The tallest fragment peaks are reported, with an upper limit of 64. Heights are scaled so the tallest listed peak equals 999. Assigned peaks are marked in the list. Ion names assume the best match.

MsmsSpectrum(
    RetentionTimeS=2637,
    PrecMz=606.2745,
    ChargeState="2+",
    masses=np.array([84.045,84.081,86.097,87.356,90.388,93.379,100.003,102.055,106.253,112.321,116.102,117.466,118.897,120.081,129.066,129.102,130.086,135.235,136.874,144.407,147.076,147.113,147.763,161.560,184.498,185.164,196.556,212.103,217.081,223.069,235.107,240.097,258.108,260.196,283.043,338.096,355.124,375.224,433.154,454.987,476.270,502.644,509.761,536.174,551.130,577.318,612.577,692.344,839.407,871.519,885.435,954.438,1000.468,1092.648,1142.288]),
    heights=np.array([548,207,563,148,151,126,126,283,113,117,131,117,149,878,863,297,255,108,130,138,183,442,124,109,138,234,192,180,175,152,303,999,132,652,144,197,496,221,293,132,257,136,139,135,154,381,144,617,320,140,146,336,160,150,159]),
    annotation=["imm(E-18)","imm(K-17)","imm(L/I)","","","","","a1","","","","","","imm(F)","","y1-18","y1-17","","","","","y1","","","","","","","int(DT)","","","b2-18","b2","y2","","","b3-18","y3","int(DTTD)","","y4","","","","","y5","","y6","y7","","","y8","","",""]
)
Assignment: EQDFDTTDIK - 99%
Monoisotopic mass: 1210.5354 Da
Error: -0.8 ppm
Matched intensity: 58%
Taxon: Sparus aurata
Observed mass: 1210.534 Da
Residues the ladder does not order: E1-Q2

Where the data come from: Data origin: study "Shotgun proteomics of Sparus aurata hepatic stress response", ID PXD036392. Sample source (organism): Sparus aurata. Conditions of this sample: material: liver; trial: net handling; time: 45 days. Enzyme: trypsin. The data come from Q Exactive.